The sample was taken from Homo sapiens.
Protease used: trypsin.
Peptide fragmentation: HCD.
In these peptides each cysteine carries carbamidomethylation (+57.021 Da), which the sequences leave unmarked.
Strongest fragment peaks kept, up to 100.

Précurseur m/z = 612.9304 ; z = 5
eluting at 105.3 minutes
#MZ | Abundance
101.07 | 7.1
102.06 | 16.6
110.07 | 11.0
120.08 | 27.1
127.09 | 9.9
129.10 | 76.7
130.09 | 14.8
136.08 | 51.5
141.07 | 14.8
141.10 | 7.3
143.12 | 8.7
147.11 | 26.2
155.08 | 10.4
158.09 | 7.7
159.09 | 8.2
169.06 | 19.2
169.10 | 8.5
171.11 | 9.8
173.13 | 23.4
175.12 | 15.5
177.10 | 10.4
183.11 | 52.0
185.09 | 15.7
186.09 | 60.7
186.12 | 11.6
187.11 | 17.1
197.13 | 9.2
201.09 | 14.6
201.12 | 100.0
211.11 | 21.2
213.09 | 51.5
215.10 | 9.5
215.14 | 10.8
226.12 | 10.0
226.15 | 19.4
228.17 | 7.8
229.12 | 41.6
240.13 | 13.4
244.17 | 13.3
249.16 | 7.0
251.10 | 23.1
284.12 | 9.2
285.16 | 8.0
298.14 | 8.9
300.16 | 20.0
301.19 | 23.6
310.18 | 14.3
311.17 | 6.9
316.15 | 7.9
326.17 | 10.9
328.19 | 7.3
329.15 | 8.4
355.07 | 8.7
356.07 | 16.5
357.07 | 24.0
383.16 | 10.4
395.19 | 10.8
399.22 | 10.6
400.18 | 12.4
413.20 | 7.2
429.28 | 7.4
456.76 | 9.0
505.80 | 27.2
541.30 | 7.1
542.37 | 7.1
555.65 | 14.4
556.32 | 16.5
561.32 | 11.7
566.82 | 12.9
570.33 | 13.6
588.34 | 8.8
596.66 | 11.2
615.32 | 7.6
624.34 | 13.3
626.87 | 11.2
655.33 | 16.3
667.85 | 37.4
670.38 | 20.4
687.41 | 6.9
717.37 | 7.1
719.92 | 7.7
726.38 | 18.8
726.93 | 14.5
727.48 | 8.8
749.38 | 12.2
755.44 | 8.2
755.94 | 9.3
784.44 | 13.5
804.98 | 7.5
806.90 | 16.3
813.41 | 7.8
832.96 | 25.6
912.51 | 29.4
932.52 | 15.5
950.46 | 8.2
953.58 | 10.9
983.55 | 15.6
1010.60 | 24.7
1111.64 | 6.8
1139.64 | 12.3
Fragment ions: 147.11: y1; 244.17: y2; 301.19: y3; 429.28: y4; 542.37: y5; 727.48: y7; 953.58: y9; 1010.60: y10; 505.80: y10(2+); 1139.64: y11; 570.33: y11(2+); 626.87: y12(2+); 670.38: y13(2+); 726.93: y14(2+); 784.44: y15(2+); 832.96: y16(2+); 555.65: y16(3+); 186.09: b2; 285.16: b3; 400.18: b4; 129.10: y1-18; 130.09: y1-17; 226.15: y2-18; 561.32: y11-18(2+); 169.06: b2-17; 383.16: b4-17; 158.09: a2; 284.12: int(APD); 298.14: int(DIS-18); 300.16: int(LEG); 316.15: int(DIS); 326.17: int(PDL); 328.19: int(VDI); 329.15: int(NVD); 413.20: int(PDLS); 541.30: int(PKVDT); 655.33: int(PDLSLE); 102.06: imm. E
Candidates, best first:
* ANVDISAPKVDTNAPDLSLEGPEGKLKGPK, 99%
Modifications: none
Chemical formula: C133H222N36O46
Share of listed intensity explained: 38%
Taxon: Homo sapiens
Precursor neutral mass: 3059.616 Da
Order not fixed by the main ion series: A1-N2, I5-A14, P22-E23, G24-K25